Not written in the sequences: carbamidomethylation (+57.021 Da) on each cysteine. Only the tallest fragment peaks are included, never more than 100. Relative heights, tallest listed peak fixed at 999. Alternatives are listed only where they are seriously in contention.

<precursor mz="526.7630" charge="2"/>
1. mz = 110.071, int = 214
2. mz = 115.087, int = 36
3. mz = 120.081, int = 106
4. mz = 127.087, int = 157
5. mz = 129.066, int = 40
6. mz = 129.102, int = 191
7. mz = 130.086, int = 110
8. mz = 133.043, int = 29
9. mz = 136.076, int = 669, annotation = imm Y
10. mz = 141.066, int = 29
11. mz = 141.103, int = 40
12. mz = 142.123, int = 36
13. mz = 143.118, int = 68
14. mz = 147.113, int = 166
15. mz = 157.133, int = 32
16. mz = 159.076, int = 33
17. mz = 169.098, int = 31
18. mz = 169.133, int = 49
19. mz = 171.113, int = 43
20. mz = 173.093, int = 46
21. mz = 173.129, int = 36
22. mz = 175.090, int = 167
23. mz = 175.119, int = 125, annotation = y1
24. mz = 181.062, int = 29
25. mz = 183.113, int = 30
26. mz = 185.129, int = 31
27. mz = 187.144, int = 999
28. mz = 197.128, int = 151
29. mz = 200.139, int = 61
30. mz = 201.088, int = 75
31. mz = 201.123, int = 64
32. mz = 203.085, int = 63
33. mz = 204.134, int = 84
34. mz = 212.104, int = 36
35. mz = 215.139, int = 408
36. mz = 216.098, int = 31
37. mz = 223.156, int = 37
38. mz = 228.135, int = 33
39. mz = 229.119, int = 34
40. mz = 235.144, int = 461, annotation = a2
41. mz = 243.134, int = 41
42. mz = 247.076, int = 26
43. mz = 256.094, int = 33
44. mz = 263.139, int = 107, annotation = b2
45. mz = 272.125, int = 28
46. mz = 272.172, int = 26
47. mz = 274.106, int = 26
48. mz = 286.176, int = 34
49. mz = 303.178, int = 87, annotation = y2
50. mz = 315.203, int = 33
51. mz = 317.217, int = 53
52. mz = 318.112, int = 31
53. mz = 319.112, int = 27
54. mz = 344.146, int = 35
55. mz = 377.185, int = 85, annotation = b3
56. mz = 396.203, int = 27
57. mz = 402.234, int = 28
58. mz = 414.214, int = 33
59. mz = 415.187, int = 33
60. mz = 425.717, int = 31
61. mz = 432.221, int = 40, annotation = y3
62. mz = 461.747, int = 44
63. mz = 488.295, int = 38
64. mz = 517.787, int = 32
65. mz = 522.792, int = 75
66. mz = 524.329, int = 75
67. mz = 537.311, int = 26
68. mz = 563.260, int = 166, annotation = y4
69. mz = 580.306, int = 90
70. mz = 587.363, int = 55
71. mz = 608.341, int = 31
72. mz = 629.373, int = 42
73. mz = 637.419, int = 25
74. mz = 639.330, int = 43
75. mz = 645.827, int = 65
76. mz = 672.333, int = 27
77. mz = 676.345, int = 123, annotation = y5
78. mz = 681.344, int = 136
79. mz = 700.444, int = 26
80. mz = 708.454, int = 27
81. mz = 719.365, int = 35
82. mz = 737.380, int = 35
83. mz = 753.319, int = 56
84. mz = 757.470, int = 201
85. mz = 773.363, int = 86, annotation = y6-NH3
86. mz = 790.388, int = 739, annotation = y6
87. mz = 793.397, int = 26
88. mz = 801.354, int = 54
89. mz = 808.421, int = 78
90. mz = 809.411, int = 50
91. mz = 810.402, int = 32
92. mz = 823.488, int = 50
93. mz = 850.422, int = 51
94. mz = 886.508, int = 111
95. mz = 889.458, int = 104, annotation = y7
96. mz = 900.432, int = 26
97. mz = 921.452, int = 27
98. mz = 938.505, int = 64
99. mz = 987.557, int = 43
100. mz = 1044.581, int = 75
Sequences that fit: {"YVNLMEQR": "99%"}
Chemical formula: C45H73N13O14S
Theoretical neutral mass: 1051.5121 Da
Precursor mass error: -0.6 ppm
Share of listed intensity explained: 31%
Apparently also in the isolation window: TIAMDGTEGLVRGQK/3 at m/z 525.94, with y1 147.113, b2 215.139, b3 286.176, y4 488.295, y5 587.363, y6 700.444, y7 757.470, y8 886.508, y9 987.557, y10 1044.581

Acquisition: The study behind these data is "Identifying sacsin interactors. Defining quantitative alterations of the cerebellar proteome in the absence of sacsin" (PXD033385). Organisms in this study: Homo sapiens and Mus musculus. Recorded for this sample: strain: C57BL/6; material: cerebellum; genotype: Sacs knockout; extract: whole tissue lysate (8 M urea); method: Orbitrap Exploris 480. Enzyme: trypsin. Fragmentation technique: HCD.